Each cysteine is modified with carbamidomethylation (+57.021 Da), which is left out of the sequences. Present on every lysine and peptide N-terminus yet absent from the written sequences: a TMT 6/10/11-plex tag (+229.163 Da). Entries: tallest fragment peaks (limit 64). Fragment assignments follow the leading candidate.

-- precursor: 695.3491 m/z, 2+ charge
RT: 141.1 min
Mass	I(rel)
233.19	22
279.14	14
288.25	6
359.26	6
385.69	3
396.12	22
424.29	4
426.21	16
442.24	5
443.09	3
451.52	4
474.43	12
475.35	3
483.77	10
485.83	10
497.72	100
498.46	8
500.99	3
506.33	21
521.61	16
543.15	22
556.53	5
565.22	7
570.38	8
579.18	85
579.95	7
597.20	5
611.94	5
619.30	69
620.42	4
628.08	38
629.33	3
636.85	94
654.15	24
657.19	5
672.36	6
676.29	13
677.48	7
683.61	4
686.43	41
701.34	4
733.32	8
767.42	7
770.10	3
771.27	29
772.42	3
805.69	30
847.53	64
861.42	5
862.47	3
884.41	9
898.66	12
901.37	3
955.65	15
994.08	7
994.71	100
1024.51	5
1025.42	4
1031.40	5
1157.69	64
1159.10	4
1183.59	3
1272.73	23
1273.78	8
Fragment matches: 233.19 y_2 | 359.26 b_1 | 396.12 y_3 | 506.33 b_2 | 543.15 y_4 | 619.30 b_3 | 620.42 b_3 isotope | 657.19 y_5 | 676.29 b_4 | 677.48 b_4 isotope | 686.43 precursor-H2O^2+ | 733.32 b_5 | 771.27 y_7 | 772.42 y_7 isotope | 847.53 b_6 | 884.41 y_8 | 994.71 b_7 | 1031.40 y_9 | 1157.69 b_8 | 1272.73 b_9 | 1273.78 b_9 isotope
Possible identities: {"EFIGGNFYDV": "99%"}
Formula: C63[13C]4H93N12[15N]O19 | Calculated monoisotopic mass: 1388.6815 Da | Mass error: +1.5 ppm | Share of listed intensity explained: 47% | Backbone bonds with an ion: 9 of 9 | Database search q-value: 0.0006

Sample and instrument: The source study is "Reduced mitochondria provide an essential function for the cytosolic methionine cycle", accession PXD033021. The sample was obtained from Paratrimastix pyriformis. Sample conditions: material: cells; tmt channels: differential centrifugation subcellular fractions (LOPIT). The enzyme used for digestion was trypsin. Spectra were recorded on Orbitrap Fusion using CID fragmentation. Fragment tolerance: 0.5 m/z.